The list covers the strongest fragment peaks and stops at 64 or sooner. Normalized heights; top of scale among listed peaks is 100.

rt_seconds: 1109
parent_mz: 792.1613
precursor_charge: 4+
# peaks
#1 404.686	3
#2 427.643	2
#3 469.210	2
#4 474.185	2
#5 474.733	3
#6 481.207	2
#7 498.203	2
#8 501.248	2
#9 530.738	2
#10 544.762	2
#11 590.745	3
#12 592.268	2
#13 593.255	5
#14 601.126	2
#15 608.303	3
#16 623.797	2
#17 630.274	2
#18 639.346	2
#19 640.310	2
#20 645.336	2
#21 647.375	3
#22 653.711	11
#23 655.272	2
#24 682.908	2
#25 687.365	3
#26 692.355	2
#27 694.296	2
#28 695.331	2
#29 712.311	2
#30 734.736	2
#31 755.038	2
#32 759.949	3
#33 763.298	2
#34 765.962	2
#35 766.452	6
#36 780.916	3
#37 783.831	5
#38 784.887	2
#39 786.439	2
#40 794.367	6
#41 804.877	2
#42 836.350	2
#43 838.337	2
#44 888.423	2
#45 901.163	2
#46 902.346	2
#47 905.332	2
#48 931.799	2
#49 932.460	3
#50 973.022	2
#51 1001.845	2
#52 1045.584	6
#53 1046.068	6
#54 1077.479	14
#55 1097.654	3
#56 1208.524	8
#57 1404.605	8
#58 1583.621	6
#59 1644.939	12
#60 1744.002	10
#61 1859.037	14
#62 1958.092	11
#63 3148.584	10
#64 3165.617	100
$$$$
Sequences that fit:
1. YGDEKQDQLMVDVNPAHKPILQSADILK (highly likely)
Chemical formula: C139H225N37O45S
Precursor mass error: -0.5 ppm
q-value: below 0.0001
Source protein: Uncharacterized protein (Amuc_1834, B2UN41)
Taxon: Akkermansia muciniphila
Neutral mass: 3164.616 Da
Residues whose order the peaks leave open: Y1-E4, Q6-D7, P15-K18, P19-D25, I26-K28
Annotated peaks: 1097.654 y(10); 765.962 y(14)^2; 1644.939 y(15); 1744.002 y(16); 1859.037 y(17); 1958.092 y(18); 734.736 y(20)^3; 901.163 y(24)^3; 593.255 b(5); 836.350 b(7); 1077.479 b(9); 1208.524 b(10); 931.799 b(25)^3; 474.185 b(8)-NH3^2; 530.738 b(9)-NH3^2; 1404.605 b(12)-H2O; 3165.617 precursor

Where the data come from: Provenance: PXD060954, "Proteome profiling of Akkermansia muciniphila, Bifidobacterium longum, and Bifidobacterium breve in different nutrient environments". organism=Akkermansia muciniphila ATCC BAA-835. Sample details: strain: ATCC BAA-835; treatment: monoculture; medium: BHI base medium; material: cell pellet; time: 24 h. Enzyme used for proteolysis: trypsin. Note that the instrument was timsTOF Pro.